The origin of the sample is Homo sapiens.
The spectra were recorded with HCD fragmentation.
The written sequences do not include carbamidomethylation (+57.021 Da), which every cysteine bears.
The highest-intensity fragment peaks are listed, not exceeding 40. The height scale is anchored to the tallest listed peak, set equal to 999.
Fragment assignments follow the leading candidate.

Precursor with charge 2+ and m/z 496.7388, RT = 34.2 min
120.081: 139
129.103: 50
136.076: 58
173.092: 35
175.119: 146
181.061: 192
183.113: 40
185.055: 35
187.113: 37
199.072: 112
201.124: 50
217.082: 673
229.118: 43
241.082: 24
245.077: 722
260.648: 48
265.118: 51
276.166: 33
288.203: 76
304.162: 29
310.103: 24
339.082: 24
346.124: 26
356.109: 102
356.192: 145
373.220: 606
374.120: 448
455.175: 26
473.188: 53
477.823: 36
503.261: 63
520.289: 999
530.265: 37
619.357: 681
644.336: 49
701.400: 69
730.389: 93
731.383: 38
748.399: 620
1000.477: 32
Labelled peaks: 520.29 y4; 245.08 b2; 619.36 y5; 217.08 a2; 748.40 y6; 373.22 y3; 374.12 b3; 175.12 y1; 356.19 y3-17; 120.08 imm F; 356.11 b3-18; 730.39 y6-18; 503.26 y4-17; 473.19 b4; 201.12 int(EV-28); 260.65 y4^2; 229.12 int(EV); 276.17 y2; 455.18 b4-18; 346.12 a3
Sequence: DEEVFPTR
P(correct): 0.99
Close rivals: nothing close
Calculated mass: 991.4611 Da; Share of listed intensity explained: 85%; Cleavages seen: 6 of 7; Organism: Homo sapiens; Order not shown by the fragments: D1-E2